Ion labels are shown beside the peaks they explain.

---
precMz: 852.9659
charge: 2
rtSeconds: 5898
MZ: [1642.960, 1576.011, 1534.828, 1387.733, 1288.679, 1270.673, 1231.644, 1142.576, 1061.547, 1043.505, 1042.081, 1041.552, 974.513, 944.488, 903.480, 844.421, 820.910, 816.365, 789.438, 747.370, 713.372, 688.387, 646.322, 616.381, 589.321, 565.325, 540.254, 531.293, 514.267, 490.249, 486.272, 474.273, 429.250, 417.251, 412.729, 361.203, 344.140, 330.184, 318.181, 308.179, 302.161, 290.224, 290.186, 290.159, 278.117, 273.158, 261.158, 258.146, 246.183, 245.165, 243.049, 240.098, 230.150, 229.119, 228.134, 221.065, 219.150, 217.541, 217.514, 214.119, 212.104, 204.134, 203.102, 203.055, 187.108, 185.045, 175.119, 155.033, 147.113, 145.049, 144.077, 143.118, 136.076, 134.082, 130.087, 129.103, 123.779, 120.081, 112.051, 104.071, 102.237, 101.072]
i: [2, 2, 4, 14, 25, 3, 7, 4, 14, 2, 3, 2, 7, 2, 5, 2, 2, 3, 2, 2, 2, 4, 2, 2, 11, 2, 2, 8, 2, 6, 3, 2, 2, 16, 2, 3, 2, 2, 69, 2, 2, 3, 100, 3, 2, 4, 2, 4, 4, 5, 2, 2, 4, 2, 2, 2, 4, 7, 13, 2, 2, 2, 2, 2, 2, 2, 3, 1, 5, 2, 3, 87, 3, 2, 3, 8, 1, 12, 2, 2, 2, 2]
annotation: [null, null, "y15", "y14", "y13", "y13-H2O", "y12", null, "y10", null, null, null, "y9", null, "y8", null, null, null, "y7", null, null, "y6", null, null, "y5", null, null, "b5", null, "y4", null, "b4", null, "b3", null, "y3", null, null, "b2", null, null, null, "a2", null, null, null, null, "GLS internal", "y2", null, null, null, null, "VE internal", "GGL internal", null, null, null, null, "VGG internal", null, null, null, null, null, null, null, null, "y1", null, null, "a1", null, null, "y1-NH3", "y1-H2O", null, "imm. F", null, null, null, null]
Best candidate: (+57.02)-IFVGGLSANTVVEDVK, probability 0.85; anything else, probability 0.15
Mods: carbamidomethylation on the N-terminus; Molecular formula: C76H125N19O25; Calculated monoisotopic mass: 1703.9094 Da; Precursor error: +4.6 ppm; Bonds covered: 15 of 15; Protein match: RNA-binding protein Musashi homolog 2 (MSI2, Q96DH6); Position in protein: 112-127; Precursor neutral mass: 1703.917 Da; Order taken from the database: none

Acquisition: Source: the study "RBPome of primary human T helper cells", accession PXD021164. Taxonomy: Homo sapiens. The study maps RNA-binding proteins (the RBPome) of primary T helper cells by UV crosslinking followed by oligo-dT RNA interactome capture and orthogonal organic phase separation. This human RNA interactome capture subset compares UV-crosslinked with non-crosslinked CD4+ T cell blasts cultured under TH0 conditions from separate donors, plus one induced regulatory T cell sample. Experimental condition: material: CD4+ T helper cells (TH0 culture); treatment: UV crosslinking; extract: oligo-dT RNA interactome capture eluate, RNase treated. For digestion, trypsin was used. Which instrument and fragmentation? Q Exactive HF and HCD.